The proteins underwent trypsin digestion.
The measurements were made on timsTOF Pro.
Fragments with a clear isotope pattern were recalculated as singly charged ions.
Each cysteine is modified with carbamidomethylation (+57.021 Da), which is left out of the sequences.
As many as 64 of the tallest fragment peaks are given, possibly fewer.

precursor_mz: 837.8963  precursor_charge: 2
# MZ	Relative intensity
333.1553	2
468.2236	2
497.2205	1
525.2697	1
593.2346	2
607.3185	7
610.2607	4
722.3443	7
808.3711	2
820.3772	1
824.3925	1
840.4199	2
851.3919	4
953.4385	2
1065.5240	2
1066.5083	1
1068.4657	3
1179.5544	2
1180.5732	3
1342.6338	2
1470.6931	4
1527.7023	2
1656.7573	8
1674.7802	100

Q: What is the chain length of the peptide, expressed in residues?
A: Residue count: 13.

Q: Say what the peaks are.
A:
ion	m/z
y5	607.3185
y6	722.3443
y7	851.3919
y8	1065.5240
y9	1179.5544
y10	1342.6338
y11	1470.6931
y12	1527.7023
b3	333.1553
b5	610.2607
b6	824.3925
b7	953.4385
b8	1068.4657
b5-NH3	593.2346
b7-H2O++	468.2236
precursor	1674.7802

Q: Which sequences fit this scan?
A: FGQYNK(+86.04)EDPTSFR, probability 0.90

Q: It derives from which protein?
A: Protein transport protein Sec23B (Sec23b, Q9D662), residues 559 to 571.

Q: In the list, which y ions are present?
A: y5, y6, y7, y8, y9, y10, y11 and y12.

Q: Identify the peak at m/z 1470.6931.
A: The peak at m/z 1470.6931 comes from y11, that is, the last 11 residues (QYNKEDPTSFR), charge 1+.

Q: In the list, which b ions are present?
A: b3, b5, b6, b7 and b8.